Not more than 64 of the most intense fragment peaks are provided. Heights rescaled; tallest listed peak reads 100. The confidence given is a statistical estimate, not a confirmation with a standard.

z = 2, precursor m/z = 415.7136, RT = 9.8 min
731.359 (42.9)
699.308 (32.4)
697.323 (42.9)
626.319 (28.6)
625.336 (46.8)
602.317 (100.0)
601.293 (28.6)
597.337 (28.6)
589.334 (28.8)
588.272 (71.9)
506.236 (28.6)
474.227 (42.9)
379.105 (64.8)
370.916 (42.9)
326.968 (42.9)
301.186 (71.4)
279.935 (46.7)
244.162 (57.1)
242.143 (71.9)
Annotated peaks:
| m/z | ion |
|---|---|
| 244.16 | y2 +PK |
| 301.19 | y3 +G |
| 602.32 | y6 +SDV |
| 731.36 | y7 +E |
Best match: VESDVGPK
Probability correct: 0.99
PTMs: none; Molecular formula: C35H59N9O14; Monoisotopic mass: 829.4181 Da; Intensity explained: 29%; Bond coverage: 4 of 7; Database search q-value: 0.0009; Taxon: Mus musculus; Order not fixed by the main ion series: S3-V5, P7-K8

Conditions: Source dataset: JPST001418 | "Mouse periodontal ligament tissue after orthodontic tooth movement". Sample species: Mus musculus. Conditions of this sample: strain: C57BL/6J; material: periodontal ligament, mesial side (compression); treatment: orthodontic tooth movement (Ni-Ti coil spring, 25 gf); time: 14 days. The protein sample was treated with trypsin for digestion. Spectra from TripleTOF 5600.